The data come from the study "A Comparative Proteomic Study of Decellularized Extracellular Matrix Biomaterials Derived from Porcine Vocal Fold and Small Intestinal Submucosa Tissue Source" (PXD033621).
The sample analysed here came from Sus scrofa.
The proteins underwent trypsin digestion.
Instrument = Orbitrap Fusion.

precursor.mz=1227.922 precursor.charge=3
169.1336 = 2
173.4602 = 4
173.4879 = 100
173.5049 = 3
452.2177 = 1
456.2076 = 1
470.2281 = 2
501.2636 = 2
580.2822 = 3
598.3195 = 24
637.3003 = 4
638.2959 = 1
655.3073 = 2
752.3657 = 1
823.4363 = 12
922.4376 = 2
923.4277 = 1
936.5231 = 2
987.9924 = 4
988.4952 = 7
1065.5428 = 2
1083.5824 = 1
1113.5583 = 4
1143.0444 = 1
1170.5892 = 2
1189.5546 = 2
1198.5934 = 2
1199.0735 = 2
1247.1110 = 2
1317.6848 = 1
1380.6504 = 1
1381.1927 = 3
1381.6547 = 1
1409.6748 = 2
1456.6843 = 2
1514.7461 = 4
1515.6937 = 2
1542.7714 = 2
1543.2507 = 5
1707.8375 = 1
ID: TGDAGPVGPP(ox)GPP(ox)GPP(ox)GPPGPPSGGFDFSFLPQPPQEK (35%)
Neutral mass: 3680.744 Da
Fragment assignments:
169.1336 = 2 ?
173.4602 = 4 ?
173.4879 = 100 ?
173.5049 = 3 ?
452.2177 = 1 int. PPQE
456.2076 = 1 ?
470.2281 = 2 ?
501.2636 = 2 y4
580.2822 = 3 b7-H2O
598.3195 = 24 y5
637.3003 = 4 b8-H2O
638.2959 = 1 ?
655.3073 = 2 b8
752.3657 = 1 b9
823.4363 = 12 y7
922.4376 = 2 b11
923.4277 = 1 ?
936.5231 = 2 y8
987.9924 = 4 y18 2+
988.4952 = 7 y18 2+ iso1
1065.5428 = 2 ?
1083.5824 = 1 y9
1113.5583 = 4 y21 2+
1143.0444 = 1 ?
1170.5892 = 2 ?
1189.5546 = 2 b14
1198.5934 = 2 y23 2+
1199.0735 = 2 ?
1247.1110 = 2 y24 2+
1317.6848 = 1 y11
1380.6504 = 1 y27 2+
1381.1927 = 3 ?
1381.6547 = 1 b16-H2O
1409.6748 = 2 ?
1456.6843 = 2 b17
1514.7461 = 4 ?
1515.6937 = 2 ?
1542.7714 = 2 y31 2+
1543.2507 = 5 ?
1707.8375 = 1 b20